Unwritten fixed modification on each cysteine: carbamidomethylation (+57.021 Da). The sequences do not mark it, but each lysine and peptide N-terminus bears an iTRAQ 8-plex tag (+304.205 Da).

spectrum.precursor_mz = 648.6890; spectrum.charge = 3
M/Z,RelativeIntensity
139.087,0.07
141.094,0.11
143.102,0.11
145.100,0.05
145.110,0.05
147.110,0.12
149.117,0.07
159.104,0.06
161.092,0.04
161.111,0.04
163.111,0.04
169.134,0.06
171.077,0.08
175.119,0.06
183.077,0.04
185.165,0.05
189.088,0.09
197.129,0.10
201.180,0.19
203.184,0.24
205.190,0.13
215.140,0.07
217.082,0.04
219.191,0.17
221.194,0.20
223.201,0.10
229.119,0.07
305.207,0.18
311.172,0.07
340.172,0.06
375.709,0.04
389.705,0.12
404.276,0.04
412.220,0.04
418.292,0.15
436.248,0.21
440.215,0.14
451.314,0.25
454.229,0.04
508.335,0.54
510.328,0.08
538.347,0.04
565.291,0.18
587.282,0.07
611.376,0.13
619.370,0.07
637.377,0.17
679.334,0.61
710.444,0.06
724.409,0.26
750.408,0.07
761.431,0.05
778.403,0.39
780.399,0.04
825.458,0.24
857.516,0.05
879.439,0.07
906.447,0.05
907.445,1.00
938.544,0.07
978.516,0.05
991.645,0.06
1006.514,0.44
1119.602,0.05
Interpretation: MENVEVITSEGK
Match confidence: firm, 99%
Not ruled out: n/a
Mods: only the fixed ones | Chemical formula: C69[13C]14H142N20[15N]2O28S | Theoretical neutral mass: 1943.0495 Da | Matched intensity: 59% | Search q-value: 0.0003
Fragment annotation: 161.092 -> internal-TS-CO; 171.077 -> internal-TS-H2O; 189.088 -> internal-TS; 197.129 -> internal-IT-H2O; 215.140 -> internal-IT; 217.082 -> internal-SE; 229.119 -> internal-VE; 436.248 -> b1; 451.314 -> y1; 508.335 -> y2; 565.291 -> b2; 619.370 -> y3-H2O; 637.377 -> y3; 679.334 -> b3; 724.409 -> y4; 750.408 -> a4; 778.403 -> b4; 825.458 -> y5; 907.445 -> b5; 938.544 -> y6; 978.516 -> a6; 1006.514 -> b6; 1119.602 -> b7

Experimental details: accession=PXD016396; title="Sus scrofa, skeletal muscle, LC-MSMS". Sample organism: Sus scrofa domesticus. Proteolysis was carried out with trypsin. The measurements used Orbitrap Fusion as the mass spectrometer and HCD for fragmentation.